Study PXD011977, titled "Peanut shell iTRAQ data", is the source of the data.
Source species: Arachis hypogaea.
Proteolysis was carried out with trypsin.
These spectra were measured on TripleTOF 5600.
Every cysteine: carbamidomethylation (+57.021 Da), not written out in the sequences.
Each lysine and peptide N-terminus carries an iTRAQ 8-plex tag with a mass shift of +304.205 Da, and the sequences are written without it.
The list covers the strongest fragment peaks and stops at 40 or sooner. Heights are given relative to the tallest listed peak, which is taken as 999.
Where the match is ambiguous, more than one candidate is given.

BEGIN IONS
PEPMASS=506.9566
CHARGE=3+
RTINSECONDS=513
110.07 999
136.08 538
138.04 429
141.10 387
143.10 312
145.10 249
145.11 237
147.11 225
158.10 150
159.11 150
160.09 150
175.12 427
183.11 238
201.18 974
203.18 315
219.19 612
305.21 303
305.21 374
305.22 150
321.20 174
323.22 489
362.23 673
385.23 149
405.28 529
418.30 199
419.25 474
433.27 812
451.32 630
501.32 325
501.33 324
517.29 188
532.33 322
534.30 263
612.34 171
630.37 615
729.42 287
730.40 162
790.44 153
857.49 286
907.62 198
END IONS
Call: GATQQVEVQVR - 99%
Mods: only the fixed ones
Formula: C57[13C]7H111N20[15N]O21
Bond coverage: 7 of 10
Precursor neutral mass: 1517.848 Da
Ions assigned: 175.12 = y1; 362.23 = b1; 405.28 = a2; 433.27 = b2; 501.32 = y4; 612.34 = y5-H2O; 630.37 = y5; 729.42 = y6; 790.44 = b5; 857.49 = y7